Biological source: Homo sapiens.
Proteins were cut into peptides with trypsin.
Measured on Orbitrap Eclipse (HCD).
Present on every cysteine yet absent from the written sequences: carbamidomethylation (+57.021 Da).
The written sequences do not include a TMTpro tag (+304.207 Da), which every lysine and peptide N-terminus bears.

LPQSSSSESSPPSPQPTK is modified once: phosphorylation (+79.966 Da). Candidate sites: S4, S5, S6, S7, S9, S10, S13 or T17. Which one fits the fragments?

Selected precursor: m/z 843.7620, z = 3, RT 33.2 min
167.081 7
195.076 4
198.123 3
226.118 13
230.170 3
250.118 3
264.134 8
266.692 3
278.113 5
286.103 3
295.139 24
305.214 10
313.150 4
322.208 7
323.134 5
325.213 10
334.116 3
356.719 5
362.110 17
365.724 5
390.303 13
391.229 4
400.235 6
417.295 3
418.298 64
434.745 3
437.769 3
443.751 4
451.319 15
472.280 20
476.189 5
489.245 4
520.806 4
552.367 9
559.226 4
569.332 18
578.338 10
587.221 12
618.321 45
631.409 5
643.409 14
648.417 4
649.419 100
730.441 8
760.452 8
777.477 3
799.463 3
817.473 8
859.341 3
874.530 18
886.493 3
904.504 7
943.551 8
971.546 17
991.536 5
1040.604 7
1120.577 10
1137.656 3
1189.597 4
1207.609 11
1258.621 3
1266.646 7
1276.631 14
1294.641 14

Agreement with y8++ at 618.321 and b10 at 1294.641 is found for S13 but not for S10. y8++ at 618.321, b9 at 1207.609 and b10 at 1294.641 will fit S13 but will not fit S9. There is a fit between y3++ at 325.213, y3 at 649.419 and y5 at 874.530 and S13, and none between y3++ at 325.213, y3 at 649.419 and y5 at 874.530 and T17. So it is S13: LPQSSSSESSPPS[+79.9663]PQPTK.

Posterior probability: 99%
Labelled peaks: 198.123: int PQ-CO; 226.118: int PQ; 295.139: int PQS-H2O; 305.214: whole tag; 313.150: int PQS; 325.213: y3++; 362.110: int PPS[+79.9663]; 390.303: a1; 418.298: b1; 437.769: y5++; 451.319: y1; 472.280: y6-H3PO4++; 520.806: y7-H3PO4++; 552.367: y2; 569.332: y8-H3PO4++; 587.221: int PPS[+79.9663]PQ; 618.321: y8++; 631.409: y3-H2O; 643.409: b3; 649.419: y3; 730.441: b4; 760.452: y4-NH3; 777.477: y4; 799.463: b5-H2O; 817.473: b5; 874.530: y5; 886.493: b6-H2O; 904.504: b6; 943.551: y6-H3PO4; 991.536: b7; 1040.604: y7-H3PO4; 1120.577: b8; 1137.656: y8-H3PO4; 1189.597: b9-H2O; 1207.609: b9; 1266.646: a10; 1276.631: b10-H2O; 1294.641: b10